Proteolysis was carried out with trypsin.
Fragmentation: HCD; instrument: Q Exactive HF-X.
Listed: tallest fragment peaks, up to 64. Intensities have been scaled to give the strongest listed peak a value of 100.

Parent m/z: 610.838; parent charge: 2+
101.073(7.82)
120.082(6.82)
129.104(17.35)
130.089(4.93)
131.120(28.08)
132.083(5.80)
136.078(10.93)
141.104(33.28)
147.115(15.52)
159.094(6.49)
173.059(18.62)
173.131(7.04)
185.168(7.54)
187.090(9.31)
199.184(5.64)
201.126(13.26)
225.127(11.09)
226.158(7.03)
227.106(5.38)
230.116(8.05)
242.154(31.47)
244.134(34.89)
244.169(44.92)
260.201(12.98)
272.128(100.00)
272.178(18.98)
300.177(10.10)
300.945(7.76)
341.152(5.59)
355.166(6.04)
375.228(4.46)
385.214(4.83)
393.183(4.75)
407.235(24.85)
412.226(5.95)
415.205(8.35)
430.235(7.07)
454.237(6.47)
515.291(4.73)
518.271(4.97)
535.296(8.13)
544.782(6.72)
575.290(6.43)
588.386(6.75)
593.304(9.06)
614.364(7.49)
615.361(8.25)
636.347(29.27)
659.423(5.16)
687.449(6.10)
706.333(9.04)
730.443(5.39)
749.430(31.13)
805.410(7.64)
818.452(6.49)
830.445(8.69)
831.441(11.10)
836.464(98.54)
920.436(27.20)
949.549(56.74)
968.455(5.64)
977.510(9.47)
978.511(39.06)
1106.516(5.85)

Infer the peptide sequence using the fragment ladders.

Neutral precursor mass: 1219.661 Da, from m/z 610.838 at charge 2+.

y ladder, starting at 19.018 for water plus a proton, read from the C-terminus:
y1 147.115: +128.097 = K
y2 244.169: +97.054 = P
y3 407.235: +163.066 = Y
y4 535.296: +128.061 = Q
y5 636.347: +101.051 = T
y6 749.430: +113.083 = L/I
y7 836.464: +87.034 = S
y8 949.549: +113.085 = L/I
From the last y ion up to MH+: 271.12 = a mass that would fit D + R

b series (read from the N-terminus; start 1.007, a proton):
b2 173.059: +172.052 = a mass that would fit D + G
b3 272.128: +99.069 = V
b4 385.214: +113.086 = L/I
b 977.510: +592.296 = an unassigned stretch
Final b -> MH+ less water: 225.15 = a mass that would fit K + P

Putting the steps together: [gap 172.052]VLSLTQYPK. This is not a full sequence. Mass does not tell L from I, so L stands for either.

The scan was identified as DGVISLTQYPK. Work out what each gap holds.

DG weighs 172.048, for the gap of 172.052.
Peptide mass: 1219.645 Da (calculated).

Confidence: confident, 99%
Labelled peaks: 101.073 is imm. Q, 129.104 is y1-H2O+, 130.089 is y1-NH3+, 136.078 is imm. Y, 147.115 is y1+, 173.059 is b2+, 173.131 is internal IS-CO, 201.126 is internal IS, 226.158 is y2-H2O+, 230.116 is internal TQ, 244.134 is a3+, 244.169 is y2+, 272.128 is b3+, 385.214 is b4+, 393.183 is internal TQY, 407.235 is y3+, 430.235 is internal SLTQ, 454.237 is b5-H2O+, 518.271 is y4-NH3+, 535.296 is y4+, 636.347 is y5+, 749.430 is y6+, 818.452 is y7-H2O+, 836.464 is y7+, 949.549 is y8+, 977.510 is b9+
Probably co-isolated: LWDVSDEDLK/2 at m/z 610.31, with 260.201 is y2+, 300.177 is b2+, 375.228 is y3+, 415.205 is b3+, 706.333 is y6+, 805.410 is y7+, 920.436 is y8+, 1106.516 is y9+